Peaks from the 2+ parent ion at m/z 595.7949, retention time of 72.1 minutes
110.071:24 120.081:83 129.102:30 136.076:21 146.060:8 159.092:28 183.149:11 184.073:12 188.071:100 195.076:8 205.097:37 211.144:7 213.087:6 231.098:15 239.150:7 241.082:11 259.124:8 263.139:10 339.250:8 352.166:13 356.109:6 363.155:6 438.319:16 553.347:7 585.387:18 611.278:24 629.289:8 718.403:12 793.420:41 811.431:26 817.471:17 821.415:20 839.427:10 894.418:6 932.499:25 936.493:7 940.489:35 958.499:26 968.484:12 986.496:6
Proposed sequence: EEDVRPIFW
Confidence in the match: very high
Alternatives: -
PTMs: none; Chemical formula: C56H79N13O16; Calculated mass: 1189.5768 Da; Protein match: Methylenetetrahydrofolate reductase (NADPH) (MTHFR, P42898); Protein's organism: Homo sapiens; Neutral mass: 1189.575 Da; Order not fixed by the main ion series: P6-I7
What each peak is: 120.081 = imm. F | 159.092 = imm. W | 183.149 = PI-CO internal | 205.097 = y1 | 211.144 = PI internal | 231.098 = a2 | 241.082 = b2-H2O | 352.166 = y2 | 356.109 = b3-H2O | 611.278 = b5-H2O | 629.289 = b5 | 718.403 = y5 | 811.431 = a7 | 817.471 = y6 | 821.415 = b7-H2O | 839.427 = b7 | 932.499 = y7 | 958.499 = a8 | 968.484 = b8-H2O | 986.496 = b8

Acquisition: The biological material was derived from Homo sapiens. Protease treatment was omitted before the peptides were measured. Instrument | orbitrap.